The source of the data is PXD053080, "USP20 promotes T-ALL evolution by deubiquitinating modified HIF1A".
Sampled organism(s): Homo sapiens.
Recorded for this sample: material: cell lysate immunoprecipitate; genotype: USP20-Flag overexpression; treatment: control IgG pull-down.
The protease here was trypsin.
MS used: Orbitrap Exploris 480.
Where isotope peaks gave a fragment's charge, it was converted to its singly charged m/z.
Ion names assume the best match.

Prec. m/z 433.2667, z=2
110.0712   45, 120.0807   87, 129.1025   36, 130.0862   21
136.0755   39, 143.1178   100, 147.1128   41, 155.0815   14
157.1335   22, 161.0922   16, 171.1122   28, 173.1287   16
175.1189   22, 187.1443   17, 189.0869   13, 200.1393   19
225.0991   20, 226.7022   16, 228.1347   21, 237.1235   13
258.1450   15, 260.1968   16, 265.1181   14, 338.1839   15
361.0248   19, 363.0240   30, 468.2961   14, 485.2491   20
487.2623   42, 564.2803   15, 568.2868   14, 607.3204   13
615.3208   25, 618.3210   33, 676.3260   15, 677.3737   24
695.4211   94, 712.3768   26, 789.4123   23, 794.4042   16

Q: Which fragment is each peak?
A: 110.07 [immonium H] | 129.10 [y1-H2O] | 130.09 [y1-NH3] | 143.12 [a2] | 147.11 [y1] | 171.11 [b2] | 200.14 [a3] | 228.13 [b3] | 338.18 [y3-NH3] | 468.30 [y4] | 695.42 [y7]

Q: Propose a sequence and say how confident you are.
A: GIGAVLAHK [very likely]

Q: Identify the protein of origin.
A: RNA polymerase-associated protein CTR9 homolog (CTR9, Q6PD62), residues 652 to 660.